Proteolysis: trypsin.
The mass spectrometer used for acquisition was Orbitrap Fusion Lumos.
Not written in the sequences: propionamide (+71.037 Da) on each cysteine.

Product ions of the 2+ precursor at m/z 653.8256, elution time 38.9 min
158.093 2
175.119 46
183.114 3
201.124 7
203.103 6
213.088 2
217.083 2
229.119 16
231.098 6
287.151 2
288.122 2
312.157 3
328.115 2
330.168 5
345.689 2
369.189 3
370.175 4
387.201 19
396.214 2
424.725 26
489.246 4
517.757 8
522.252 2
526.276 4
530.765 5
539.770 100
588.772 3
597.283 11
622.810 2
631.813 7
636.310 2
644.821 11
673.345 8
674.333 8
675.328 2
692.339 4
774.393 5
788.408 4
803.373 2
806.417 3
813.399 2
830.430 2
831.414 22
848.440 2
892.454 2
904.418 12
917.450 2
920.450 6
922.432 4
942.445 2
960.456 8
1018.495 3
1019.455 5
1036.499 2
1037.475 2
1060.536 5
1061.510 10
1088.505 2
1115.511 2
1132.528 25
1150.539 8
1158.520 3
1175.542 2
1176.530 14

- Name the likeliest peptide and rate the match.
  * IDTEGTFRPDR (very high, 99%)

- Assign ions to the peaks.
  175.119: y1 | 387.201: y3 | 345.689: y5(2+) | 396.214: y6(2+) | 848.440: y7 | 424.725: y7(2+) | 489.246: y8(2+) | 539.770: y9(2+) | 597.283: y10(2+) | 229.119: b2 | 330.168: b3 | 920.450: b8 | 1132.528: b10 | 158.093: y1-NH3 | 369.189: y3-H2O | 370.175: y3-NH3 | 526.276: y4-NH3 | 673.345: y5-NH3 | 774.393: y6-NH3 | 830.430: y7-H2O | 831.414: y7-NH3 | 960.456: y8-NH3 | 1061.510: y9-NH3 | 530.765: y9-H2O(2+) | 1175.542: y10-H2O | 1176.530: y10-NH3 | 588.772: y10-NH3(2+) | 312.157: b3-H2O | 1115.511: b10-NH3 | 201.124: a2 | 892.454: a8 | 644.821: prec-H2O(2+) | 203.103: TE-CO internal | 213.088: PD internal | 217.083: DT internal | 231.098: TE internal | 288.122: TEG internal

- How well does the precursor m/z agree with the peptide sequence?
  The calculated value is m/z 653.8229, and the resulting error is +4.1 ppm.

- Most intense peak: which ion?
  The m/z 539.770 peak is y9(2+), meaning the last 9 residues (TEGTFRPDR), charge 2+.